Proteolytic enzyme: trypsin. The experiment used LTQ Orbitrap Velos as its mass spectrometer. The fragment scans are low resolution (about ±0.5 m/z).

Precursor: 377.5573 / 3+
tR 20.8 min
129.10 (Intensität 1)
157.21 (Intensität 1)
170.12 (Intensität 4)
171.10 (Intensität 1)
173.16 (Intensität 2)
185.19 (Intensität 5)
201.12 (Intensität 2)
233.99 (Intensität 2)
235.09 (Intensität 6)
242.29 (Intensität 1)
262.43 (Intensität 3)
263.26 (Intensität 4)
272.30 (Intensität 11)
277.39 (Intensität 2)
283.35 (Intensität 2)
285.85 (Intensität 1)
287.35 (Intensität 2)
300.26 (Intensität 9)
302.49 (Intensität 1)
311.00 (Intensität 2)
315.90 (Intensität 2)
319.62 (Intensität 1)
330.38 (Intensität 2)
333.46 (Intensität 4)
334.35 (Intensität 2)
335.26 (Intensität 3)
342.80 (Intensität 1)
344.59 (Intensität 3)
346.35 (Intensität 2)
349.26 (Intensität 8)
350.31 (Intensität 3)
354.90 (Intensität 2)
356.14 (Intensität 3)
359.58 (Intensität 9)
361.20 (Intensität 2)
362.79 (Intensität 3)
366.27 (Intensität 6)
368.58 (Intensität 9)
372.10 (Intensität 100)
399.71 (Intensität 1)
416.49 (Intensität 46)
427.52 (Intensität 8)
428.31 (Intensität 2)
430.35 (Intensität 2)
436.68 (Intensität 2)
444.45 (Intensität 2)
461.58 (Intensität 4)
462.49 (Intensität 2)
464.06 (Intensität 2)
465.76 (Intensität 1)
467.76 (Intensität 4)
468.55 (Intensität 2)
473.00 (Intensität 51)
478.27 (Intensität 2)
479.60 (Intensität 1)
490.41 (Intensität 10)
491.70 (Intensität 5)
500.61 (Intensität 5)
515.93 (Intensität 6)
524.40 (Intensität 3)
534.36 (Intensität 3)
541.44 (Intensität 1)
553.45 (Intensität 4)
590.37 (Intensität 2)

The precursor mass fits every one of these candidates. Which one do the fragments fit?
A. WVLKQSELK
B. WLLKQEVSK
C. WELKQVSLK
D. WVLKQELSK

Candidate B. Ion matches (b and y): 7 for A, 11 for B, 5 for C and 6 for D.

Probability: 99%
Interpreted peaks: y6²⁺ at 359.58, y7²⁺ at 416.49, y8²⁺ at 473.00, b2 at 300.26, b5²⁺ at 335.26